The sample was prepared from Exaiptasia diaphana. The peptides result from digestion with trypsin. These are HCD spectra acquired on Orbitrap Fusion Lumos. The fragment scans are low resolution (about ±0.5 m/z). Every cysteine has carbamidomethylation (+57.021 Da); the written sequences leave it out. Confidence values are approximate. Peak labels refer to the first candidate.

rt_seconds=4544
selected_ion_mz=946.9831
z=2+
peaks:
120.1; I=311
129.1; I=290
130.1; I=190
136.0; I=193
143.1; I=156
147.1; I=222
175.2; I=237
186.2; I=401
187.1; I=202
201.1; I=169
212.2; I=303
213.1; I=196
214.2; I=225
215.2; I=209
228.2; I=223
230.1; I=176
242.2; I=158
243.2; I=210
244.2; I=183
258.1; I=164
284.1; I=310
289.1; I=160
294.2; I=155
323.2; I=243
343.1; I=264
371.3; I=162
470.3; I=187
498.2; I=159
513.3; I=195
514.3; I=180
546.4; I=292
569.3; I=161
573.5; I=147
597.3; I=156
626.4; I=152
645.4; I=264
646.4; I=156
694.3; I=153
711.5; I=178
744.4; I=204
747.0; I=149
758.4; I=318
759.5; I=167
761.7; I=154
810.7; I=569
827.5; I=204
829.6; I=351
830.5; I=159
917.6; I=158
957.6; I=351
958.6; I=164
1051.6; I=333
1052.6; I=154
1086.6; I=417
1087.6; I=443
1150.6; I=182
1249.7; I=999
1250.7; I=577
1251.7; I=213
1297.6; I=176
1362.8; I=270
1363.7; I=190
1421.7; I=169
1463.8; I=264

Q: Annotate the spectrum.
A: y10 at 1249.7, y10 isotope at 1250.7, y9 at 1086.6, y8 at 957.6, y7 at 829.6, y6 at 758.4, b3-H2O at 284.1, y4 at 546.4, y11 at 1362.8, y5 at 645.4, y12 at 1463.8, y1 at 175.2, b5-H2O at 513.3, immonium Y at 136.0, y11 isotope at 1363.7, y6 isotope at 759.5, y8 isotope at 958.6, y7 isotope at 830.5, b6-H2O at 626.4

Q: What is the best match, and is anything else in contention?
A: DSVQTLYEQALVEIER
Est. probability: 98%